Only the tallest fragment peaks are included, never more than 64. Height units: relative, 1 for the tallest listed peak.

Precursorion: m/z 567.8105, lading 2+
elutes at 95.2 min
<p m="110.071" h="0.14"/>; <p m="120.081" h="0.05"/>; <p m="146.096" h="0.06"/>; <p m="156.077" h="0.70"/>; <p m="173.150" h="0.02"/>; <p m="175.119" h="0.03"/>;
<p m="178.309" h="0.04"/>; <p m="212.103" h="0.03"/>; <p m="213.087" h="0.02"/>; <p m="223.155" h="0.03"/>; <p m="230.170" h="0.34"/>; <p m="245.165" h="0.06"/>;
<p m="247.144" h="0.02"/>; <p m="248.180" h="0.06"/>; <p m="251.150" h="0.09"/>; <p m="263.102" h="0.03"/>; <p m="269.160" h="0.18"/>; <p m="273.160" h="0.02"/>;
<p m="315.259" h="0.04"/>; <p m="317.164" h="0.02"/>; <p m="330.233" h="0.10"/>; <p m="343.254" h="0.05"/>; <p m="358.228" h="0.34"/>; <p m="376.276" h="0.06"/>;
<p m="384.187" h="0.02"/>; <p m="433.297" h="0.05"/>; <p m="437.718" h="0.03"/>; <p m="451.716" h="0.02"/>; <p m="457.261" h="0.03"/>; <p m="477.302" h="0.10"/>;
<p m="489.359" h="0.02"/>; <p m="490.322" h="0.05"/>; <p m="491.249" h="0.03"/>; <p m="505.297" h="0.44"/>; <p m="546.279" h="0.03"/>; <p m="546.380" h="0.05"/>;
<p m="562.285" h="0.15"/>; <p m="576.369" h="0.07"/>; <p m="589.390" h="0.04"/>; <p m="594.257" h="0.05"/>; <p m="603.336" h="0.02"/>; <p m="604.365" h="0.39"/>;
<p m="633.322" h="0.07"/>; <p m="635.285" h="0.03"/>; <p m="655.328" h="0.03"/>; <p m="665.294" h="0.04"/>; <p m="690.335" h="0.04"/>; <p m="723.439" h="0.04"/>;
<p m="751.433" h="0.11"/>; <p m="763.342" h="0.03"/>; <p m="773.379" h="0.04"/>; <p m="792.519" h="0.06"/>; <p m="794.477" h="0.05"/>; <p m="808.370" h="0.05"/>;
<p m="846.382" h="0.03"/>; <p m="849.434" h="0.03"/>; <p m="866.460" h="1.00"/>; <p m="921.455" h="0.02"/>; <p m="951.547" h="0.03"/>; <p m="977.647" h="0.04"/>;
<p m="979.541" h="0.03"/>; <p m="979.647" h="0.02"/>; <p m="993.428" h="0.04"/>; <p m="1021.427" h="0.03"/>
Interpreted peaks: y1 = 156.077, y2 = 269.160, y3 = 384.187, b1 = 358.228, b2 = 505.297, b3 = 604.365, b4 = 751.433, b5 = 866.460, b6 = 979.541, y2-18 = 251.150, b5-17 = 849.434, a1 = 330.233, a2 = 477.302, a3 = 576.369, a4 = 723.439, a6 = 951.547, int(FV) = 247.144, int(FD) = 263.102, imm(H) = 110.071, imm(F) = 120.081, cleaved tag = 230.170
Match: [TMT6plex]-QFVFDLH
Probability correct: 95%
Modifications: a TMT 6/10/11-plex tag on the N-terminus
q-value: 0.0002

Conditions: This sample is of Mus musculus origin. Experimental condition: material: jejunal tissue. The proteins were cleaved with trypsin. Spectra were acquired by HCD fragmentation; the instrument was Orbitrap Fusion Lumos.